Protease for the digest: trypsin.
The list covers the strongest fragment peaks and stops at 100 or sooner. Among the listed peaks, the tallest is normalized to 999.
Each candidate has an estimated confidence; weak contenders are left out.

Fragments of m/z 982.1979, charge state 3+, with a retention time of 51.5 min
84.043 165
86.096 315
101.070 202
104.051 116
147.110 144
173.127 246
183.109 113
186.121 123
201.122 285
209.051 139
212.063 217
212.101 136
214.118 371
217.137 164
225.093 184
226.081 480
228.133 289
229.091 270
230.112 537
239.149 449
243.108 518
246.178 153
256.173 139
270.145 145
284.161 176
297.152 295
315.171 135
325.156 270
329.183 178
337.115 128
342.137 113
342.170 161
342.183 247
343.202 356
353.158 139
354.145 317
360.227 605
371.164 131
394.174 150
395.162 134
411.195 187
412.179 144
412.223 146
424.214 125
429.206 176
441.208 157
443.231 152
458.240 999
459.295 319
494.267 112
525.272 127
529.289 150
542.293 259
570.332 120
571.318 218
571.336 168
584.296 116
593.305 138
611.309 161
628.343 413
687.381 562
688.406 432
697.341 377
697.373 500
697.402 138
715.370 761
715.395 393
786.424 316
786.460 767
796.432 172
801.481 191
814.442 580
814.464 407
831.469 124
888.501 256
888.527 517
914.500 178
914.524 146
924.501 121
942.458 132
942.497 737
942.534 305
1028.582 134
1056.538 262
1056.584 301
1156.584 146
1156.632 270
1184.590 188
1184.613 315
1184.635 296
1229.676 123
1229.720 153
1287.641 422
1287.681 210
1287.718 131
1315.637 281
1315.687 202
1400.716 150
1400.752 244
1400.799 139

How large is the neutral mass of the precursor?
2943.572 Da [(m/z − 1.00728) × 3].

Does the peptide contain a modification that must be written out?
No, none to report.

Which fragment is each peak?
84.043 -> immonium Q-NH3, 86.096 -> immonium L/I, 101.070 -> immonium Q, 104.051 -> immonium M, 147.110 -> y1, 239.149 -> b2-NH3, 246.178 -> y2, 256.173 -> b2, 297.152 -> int. SVQ-H2O, 315.171 -> int. SVQ, 329.183 -> int. TQV, 342.170 -> int. VQN, 343.202 -> b3, 360.227 -> y3, 371.164 -> int. QNQ, 429.206 -> int. SVQN, 441.208 -> b4-NH3, 458.240 -> b4, 459.295 -> y4, 570.332 -> y5-NH3, 571.318 -> b5, 584.296 -> b11-NH3²⁺, 611.309 -> b6-NH3, 628.343 -> b6, 687.381 -> a7, 688.406 -> y6, 697.373 -> b7-H2O, 715.370 -> b7, 715.395 -> y13²⁺, 796.432 -> b8-H2O, 801.481 -> y7, 814.442 -> b8, 888.527 -> y8, 914.500 -> a9, 924.501 -> b9-H2O, 942.497 -> b9, 1056.538 -> b10, 1184.613 -> b11, 1229.676 -> y11, 1287.641 -> a12, 1315.637 -> b12

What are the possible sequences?
VRSDLGSVQNQMISTVNNISITQVNVK
Estimated probability: 0.99